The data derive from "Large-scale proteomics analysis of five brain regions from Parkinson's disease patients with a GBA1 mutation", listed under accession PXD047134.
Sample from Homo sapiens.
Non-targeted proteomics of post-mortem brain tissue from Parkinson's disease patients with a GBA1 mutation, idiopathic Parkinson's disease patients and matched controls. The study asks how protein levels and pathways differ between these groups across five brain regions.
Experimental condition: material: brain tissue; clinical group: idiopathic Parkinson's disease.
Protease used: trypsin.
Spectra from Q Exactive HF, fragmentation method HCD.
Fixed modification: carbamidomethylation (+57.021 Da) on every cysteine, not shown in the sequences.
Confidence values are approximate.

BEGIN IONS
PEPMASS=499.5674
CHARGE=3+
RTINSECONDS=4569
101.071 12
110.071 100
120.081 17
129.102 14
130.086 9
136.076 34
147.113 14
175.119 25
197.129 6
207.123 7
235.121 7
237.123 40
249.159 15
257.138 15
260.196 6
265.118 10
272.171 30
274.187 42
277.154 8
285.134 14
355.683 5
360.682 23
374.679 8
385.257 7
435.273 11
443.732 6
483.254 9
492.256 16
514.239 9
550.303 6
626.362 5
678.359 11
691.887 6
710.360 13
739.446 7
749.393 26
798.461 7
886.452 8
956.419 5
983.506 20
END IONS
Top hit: TYYLMDPSGNAHK
Match confidence: good
PTMs: none; Chemical formula: C66H97N17O21S; Calculated mass: 1495.6766 Da; Precursor mass error: +2.5 ppm; Share of listed intensity explained: 39%; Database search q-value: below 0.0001; Protein match: 3-phosphoinositide-dependent protein kinase 1 (PDPK1, O15530); Protein positions: 522-534; Species: Homo sapiens; Measured neutral mass: 1495.680 Da; Order not shown by the fragments: T1-Y2, Y3-L4, M5-D6, P7-H12
Labelled peaks:
ion	m/z
imm H	110.071
y1-H2O	129.102
y1-NH3	130.086
imm Y	136.076
y1	147.113
a2	237.123
b2	265.118
y7++	355.683
y7	710.360
y9	956.419
Probably co-isolated: HFTQPHAQDFLR, charge 3, m/z 499.58; its peaks: y1 175.119, b2 285.134, y3 435.273, b4 514.239, y5 678.359, y6 749.393, y7 886.452, y8 983.506